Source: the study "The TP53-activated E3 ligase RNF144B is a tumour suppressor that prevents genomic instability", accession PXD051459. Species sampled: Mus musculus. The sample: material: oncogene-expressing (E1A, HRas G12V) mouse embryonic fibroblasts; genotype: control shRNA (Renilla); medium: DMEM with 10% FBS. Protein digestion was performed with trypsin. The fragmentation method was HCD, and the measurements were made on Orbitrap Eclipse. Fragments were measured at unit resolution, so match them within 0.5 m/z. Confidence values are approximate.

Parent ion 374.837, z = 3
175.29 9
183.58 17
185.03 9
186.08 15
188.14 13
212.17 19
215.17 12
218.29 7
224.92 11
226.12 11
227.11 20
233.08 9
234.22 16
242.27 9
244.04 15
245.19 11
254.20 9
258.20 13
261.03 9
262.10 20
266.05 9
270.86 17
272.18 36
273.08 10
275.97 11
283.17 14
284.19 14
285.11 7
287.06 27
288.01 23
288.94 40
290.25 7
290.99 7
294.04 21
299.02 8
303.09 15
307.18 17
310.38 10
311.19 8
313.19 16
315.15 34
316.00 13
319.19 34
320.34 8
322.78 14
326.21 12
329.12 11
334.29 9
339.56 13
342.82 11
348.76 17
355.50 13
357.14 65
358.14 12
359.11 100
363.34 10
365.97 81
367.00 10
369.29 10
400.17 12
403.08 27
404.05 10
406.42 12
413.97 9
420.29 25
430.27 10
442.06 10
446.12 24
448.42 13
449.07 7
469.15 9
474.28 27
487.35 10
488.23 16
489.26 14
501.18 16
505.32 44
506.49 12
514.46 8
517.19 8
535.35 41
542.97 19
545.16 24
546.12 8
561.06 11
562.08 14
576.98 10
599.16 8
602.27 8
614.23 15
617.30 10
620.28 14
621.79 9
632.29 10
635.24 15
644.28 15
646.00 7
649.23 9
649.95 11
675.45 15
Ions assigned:
262.10: y2
319.19: y3
649.23: y6
272.18: b2
474.28: b4
Putative IDs:
1. RDMASNEGSR (prob. 99%)
PTMs: none | Calculated monoisotopic mass: 1121.4884 Da | Cleavages seen: 4 of 9 | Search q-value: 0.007 | Protein match: RNA-binding protein 10 (Rbm10, Q99KG3) | Species: Mus musculus | Order not fixed by the main ion series: R1-D2, M3-A4, S5-E7, S9-R10